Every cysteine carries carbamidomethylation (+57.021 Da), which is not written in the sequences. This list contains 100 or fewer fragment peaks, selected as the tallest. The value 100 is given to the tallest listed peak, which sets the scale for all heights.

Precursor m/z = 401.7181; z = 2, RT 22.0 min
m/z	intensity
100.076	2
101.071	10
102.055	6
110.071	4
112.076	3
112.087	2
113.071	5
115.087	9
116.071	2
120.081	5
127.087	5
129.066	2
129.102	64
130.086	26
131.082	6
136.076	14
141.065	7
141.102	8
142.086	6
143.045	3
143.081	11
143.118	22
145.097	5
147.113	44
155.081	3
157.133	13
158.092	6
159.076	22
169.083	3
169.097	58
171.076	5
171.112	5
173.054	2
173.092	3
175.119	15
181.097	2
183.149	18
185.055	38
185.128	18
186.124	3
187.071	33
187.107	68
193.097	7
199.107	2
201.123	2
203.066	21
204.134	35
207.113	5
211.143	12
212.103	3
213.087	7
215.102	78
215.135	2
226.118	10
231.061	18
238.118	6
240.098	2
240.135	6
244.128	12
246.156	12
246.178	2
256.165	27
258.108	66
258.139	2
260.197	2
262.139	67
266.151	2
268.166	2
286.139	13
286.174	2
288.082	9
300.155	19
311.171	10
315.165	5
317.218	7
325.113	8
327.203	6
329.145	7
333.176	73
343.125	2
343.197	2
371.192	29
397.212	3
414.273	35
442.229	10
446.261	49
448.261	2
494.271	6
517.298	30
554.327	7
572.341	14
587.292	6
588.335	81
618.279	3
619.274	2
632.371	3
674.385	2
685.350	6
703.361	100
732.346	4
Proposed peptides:
  VDAALADK (very high, 99%)
Modified residues: none
Molecular formula: C34H59N9O13
Bond coverage: 7 of 7
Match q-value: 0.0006
Protein match: Uncharacterized protein (D9Q98_009537, A0A9D4YSM2)
Protein positions: 52-59
Observed mass: 801.422 Da
Residues whose order the peaks leave open: none
Fragment ions: [(147.113, "y1"), (262.139, "y2"), (333.176, "y3"), (446.261, "y4"), (517.298, "y5"), (588.335, "y6"), (703.361, "y7"), (215.102, "b2"), (286.139, "b3"), (129.102, "y1-H2O"), (130.086, "y1-NH3"), (244.128, "y2-H2O"), (315.165, "y3-H2O"), (685.350, "y7-H2O"), (187.107, "a2"), (115.087, "int(AA-CO)"), (143.081, "int(AA)"), (157.133, "int(AL-CO)"), (159.076, "int(DA-CO)"), (185.128, "int(AL)"), (187.071, "int(DA)"), (256.165, "int(AAL)"), (258.108, "int(DAA)"), (300.155, "int(LAD)"), (327.203, "int(AALA)"), (371.192, "int(DAAL)")]

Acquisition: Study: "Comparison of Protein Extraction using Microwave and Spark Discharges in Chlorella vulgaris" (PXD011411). Sample origin: Chlorella vulgaris. The digestion used trypsin. Instrument: Q Exactive, HCD.